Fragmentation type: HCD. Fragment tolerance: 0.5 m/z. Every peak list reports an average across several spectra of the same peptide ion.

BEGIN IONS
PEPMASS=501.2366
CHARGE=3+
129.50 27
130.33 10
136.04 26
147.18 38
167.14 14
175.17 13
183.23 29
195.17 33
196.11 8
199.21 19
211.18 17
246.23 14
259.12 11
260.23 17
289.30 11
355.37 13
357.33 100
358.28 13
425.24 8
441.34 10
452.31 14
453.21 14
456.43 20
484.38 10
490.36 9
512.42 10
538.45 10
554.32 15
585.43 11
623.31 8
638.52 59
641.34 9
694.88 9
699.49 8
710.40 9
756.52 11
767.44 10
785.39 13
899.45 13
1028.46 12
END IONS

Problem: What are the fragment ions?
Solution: 357.33 y3+, 147.18 y1+, 456.43 y4+, 260.23 y2+, 554.32 b5-H2O+, 785.39 b8-H2O+, 358.28 y3+ isotope, 1028.46 b10-H2O+, 585.43 y5+, 259.12 b2-H2O+, 756.52 y7+, 641.34 b6-H2O+, 699.49 y6+

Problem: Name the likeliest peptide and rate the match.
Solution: EM(ox)GHTSSGNEVPLK
Confidence: very high, 99%

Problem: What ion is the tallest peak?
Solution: At m/z 357.33 the ion is y3+, which denotes the last 3 residues (PLK), charge 1+.